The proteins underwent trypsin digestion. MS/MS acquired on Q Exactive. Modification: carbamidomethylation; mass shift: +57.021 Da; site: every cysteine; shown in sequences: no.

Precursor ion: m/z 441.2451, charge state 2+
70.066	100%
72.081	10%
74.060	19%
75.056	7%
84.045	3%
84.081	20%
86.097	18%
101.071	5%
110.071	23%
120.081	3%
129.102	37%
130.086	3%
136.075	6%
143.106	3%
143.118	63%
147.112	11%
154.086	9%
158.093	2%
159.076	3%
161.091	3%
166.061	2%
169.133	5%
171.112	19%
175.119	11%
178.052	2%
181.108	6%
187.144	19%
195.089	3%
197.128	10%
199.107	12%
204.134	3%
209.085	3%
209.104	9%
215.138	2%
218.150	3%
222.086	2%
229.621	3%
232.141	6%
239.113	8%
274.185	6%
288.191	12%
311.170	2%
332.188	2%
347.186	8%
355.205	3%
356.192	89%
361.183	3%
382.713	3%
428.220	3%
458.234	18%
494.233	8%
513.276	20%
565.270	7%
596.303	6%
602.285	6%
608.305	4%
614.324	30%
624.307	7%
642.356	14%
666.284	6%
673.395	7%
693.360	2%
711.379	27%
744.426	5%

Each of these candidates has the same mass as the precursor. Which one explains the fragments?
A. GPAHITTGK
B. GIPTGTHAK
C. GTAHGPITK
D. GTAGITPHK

B - GIPTGTHAK. Totals of matched b and y ions: 2 for A, 8 for B, 2 for C and 2 for D.

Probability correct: 99%
Peak annotations:
- 70.066: P immonium
- 74.060: T immonium
- 84.081: K-NH3 immonium
- 86.097: L/I immonium
- 110.071: H immonium
- 129.102: y1-H2O+
- 130.086: y1-NH3+
- 143.118: a2+
- 147.112: y1+
- 159.076: int TG
- 171.112: b2+
- 181.108: int HA-CO
- 199.107: int PT
- 209.104: int HA
- 218.150: y2+
- 239.113: int TH
- 347.186: y7-H2O++
- 355.205: y3+
- 356.192: y7++
- 494.233: int PTGTH
- 513.276: y5+
- 565.270: int PTGTHA
- 614.324: y6+
- 693.360: y7-H2O+
- 711.379: y7+